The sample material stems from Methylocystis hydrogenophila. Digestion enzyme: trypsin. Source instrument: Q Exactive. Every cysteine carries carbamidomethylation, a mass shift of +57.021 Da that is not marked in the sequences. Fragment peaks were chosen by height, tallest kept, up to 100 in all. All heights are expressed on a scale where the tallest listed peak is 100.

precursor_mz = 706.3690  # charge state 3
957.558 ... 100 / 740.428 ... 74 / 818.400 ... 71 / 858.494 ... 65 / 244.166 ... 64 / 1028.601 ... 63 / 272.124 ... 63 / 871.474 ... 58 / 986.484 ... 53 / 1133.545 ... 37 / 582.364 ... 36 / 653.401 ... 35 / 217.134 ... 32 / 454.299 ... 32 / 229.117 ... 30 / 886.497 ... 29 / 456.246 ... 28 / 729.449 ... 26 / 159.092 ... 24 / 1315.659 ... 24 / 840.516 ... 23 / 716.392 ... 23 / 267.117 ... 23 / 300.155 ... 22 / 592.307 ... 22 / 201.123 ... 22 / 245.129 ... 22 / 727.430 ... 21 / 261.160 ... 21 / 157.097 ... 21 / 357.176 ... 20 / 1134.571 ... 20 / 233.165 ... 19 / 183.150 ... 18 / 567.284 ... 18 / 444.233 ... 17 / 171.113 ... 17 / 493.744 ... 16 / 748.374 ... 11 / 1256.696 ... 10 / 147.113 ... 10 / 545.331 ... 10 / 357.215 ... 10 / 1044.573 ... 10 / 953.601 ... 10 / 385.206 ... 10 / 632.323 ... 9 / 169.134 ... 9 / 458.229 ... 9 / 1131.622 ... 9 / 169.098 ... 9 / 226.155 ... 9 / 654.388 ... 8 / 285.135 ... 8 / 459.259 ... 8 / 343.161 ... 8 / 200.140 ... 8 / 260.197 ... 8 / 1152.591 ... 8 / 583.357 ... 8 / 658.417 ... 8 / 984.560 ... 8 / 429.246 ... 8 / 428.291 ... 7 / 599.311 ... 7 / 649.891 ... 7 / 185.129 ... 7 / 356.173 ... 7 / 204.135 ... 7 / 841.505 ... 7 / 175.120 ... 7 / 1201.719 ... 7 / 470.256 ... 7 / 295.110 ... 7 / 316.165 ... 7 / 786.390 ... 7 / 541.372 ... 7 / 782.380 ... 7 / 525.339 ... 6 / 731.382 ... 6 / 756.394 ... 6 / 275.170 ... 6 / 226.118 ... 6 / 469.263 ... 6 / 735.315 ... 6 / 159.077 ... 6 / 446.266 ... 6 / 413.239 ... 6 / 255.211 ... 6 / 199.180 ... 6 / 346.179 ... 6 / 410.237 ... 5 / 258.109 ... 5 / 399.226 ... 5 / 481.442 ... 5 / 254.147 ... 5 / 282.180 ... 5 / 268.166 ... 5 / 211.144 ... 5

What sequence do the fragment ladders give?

The 3+ precursor ion, m/z 706.3690, has neutral mass 2116.085 Da.

Take water plus a proton (19.018) as the start and read the y series from the C-terminus:
y1 147.113: +128.095 = K
y2 244.166: +97.053 = P
y4 454.299: +210.133 = a gap that could be L/I + P
y5 525.339: +71.040 = A
y6 582.364: +57.025 = G
y7 653.401: +71.037 = A
y8 740.428: +87.027 = S
y9 871.474: +131.046 = M
y10 984.560: +113.086 = L/I
y11 1131.622: +147.062 = F
Delta (MH+ - last y): 985.47 = an unresolved gap

b series, N-terminal end first, starting from the mass of a proton (1.007):
b2 285.135: +284.128 = a gap that could be F + H
b3 356.173: +71.038 = A
b4 469.263: +113.090 = L/I
b5 632.323: +163.060 = Y
b6 818.400: +186.077 = W
b8 986.484: +168.084 = a gap that could be A + P
b9 1133.545: +147.061 = F

These singly charged ions give only part of the sequence: [284.128 Da]ALYW[168.084 Da]FLMSAGA[210.133 Da]PK. I and L are not distinguished.

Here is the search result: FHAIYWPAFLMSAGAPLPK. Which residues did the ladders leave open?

FH accounts for the 284.128 gap (calc. 284.127).
PA accounts for the 168.084 gap (calc. 168.090).
PL accounts for the 210.133 gap (calc. 210.137).
Whole peptide: calculated 2116.097 Da, measured 2116.085.

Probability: 99%
Assignments: y1 (147.113), immonium W (159.092), internal GAP (226.118), y2-H2O (226.155), y2 (244.166), internal APL (282.180), b2 (285.135), internal PAF (316.165), b3 (356.173), y4 (454.299), b7 2+ (458.229), b4 (469.263), b8 2+ (493.744), y5 (525.339), b9 2+ (567.284), y6 (582.364), b5 (632.323), y7 (653.401), y8 (740.428), b6 (818.400), y9 (871.474), y10 (984.560), b8 (986.484), y11 (1131.622), b9 (1133.545)
Probably mixed in: GVDLAVEAIVADLK (2+), giving b2 (157.097), y2 (260.197), b3 (272.124), b4 (385.206), b5 (456.246), y5 (545.331), y6 (658.417), y7 (729.449), y8 (858.494), y9 (957.558), y10 (1028.601)